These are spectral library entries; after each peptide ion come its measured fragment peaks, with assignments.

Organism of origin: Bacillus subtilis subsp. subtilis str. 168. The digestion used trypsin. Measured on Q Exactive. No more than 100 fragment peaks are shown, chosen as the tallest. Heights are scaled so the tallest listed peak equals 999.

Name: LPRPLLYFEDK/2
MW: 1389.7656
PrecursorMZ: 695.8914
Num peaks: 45
102.055 244 immonium E
110.071 257
114.104 69
115.087 151
116.071 83
120.081 737 immonium F
129.103 999 y1-H2O
130.086 502 y1-NH3
136.076 823 immonium Y
138.091 253
143.082 157
147.113 729 y1
157.133 86
167.082 134
172.079 172
175.118 277
201.087 231
201.124 193
226.118 90
244.132 172 y2-H2O
244.165 132
249.161 88
262.140 855 y2
267.046 89
272.125 317
288.203 164
355.605 83
367.242 141 b3
373.174 199 y3-H2O
391.180 98 y3
486.266 83
584.647 118
662.480 80
690.468 103 b6
732.281 91
745.394 131
853.524 309 b7
972.592 142
1000.613 102 b8
1005.484 98
1006.501 150
1129.631 135 b9
1135.358 86
1244.638 151
1245.626 162
Assignment confidence: 99%

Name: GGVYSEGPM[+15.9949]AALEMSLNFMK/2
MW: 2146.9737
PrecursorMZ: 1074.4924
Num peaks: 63
120.081 107 immonium F
121.039 31
129.102 148 y1-H2O
136.076 442 immonium Y
140.250 32
147.113 107 y1
152.497 52
155.970 34
175.119 46
183.149 156
186.124 105 a3
211.144 159
211.602 128
214.118 217 b3
223.107 41 int. YS-CO
227.175 50
244.093 60
251.103 81 int. YS
278.153 118 y2
305.269 32
329.187 51
367.163 38
380.151 64
387.177 35
412.182 51
425.220 88 y3
449.795 34
450.247 141
464.221 44 b5
489.228 57
505.218 37
509.203 42
539.263 105 y4
565.267 84
632.264 44 b7-H2O
636.312 97
739.375 103 y6
749.859 124 y13++
778.374 47 y14++
870.425 113 y7
976.449 109
977.450 212
999.461 207 y8
1017.437 41
1033.471 999
1112.549 152 y9
1146.552 270
1148.566 91
1183.577 279 y10
1197.558 80
1254.612 99 y11
1255.645 45
1356.700 57
1357.692 198
1434.708 95 y13-CH4SO
1460.772 47
1491.733 234 y14-CH4SO
1498.720 130 y13
1499.145 38
1499.689 64
1555.728 245 y14
1684.743 46 y15
1771.804 50 y16
Assignment confidence: 99%

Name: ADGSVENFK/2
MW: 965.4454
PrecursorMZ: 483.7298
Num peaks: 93
102.055 65 immonium E
103.021 49
103.198 29
104.017 56
106.033 59
110.071 136
115.087 141
116.310 33
120.081 256 immonium F
122.027 31
126.055 151
129.102 658 y1-H2O
130.086 227 y1-NH3
131.016 91
138.092 89
141.055 31
141.066 999
145.061 91
147.113 429 y1
148.043 280
149.027 36
150.038 83
150.976 26
150.988 979
151.990 78
152.984 707
154.050 103
155.081 38
159.077 809 a2
159.112 82
168.999 65
170.995 63
171.076 134
173.092 75
175.119 101
178.049 194
185.091 33
187.071 629 b2
187.108 64
189.087 397
192.069 42
199.071 62
201.087 83
201.122 48
207.115 39
210.376 132
210.402 31
214.055 31
214.082 56
217.082 214
223.008 234
224.040 281
225.006 193
226.036 57
226.082 33 b3-H2O
226.118 96
229.119 107
234.144 51
240.036 699
240.133 78
242.032 616
242.076 89
243.114 82
244.093 218 b3
244.123 29
258.144 184
267.108 112
285.118 145
292.091 98
294.182 213 y2
295.102 134
307.130 52
313.113 98 b4-H2O
324.154 124
343.161 91 int. VEN
346.124 37
355.160 94
360.958 121
391.196 97 y3-NH3
408.224 321 y3
438.195 64
494.205 33
502.238 35
519.252 132 y4-H2O
537.267 379 y4
576.294 59
635.321 94
636.334 299 y5
723.358 92
745.340 38
780.385 386 y7
838.386 50
895.419 177 y8
Assignment confidence: 99%

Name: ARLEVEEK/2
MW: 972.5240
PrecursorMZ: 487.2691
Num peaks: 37
102.055 384 immonium E
110.072 130
124.620 27
129.102 999 y1-H2O
130.086 688 y1-NH3
147.113 754 y1
169.098 28
171.703 24
172.073 32
175.119 103
210.775 184
210.803 32
210.826 41
210.867 57
210.886 55
211.119 146 b2-NH3
218.152 29
228.143 58 b2
240.136 165
241.116 29
244.045 31
258.145 552 y2-H2O
276.155 395 y2
324.205 41 b3-NH3
341.224 26 b3
385.061 30
387.188 57 y3-H2O
419.064 29
470.274 338 b4
541.348 78 a5
569.342 214 b5
670.384 254 a6
698.382 747 b6
799.430 302 a7
827.421 337 b7
845.448 28
973.519 99
Assignment confidence: 99%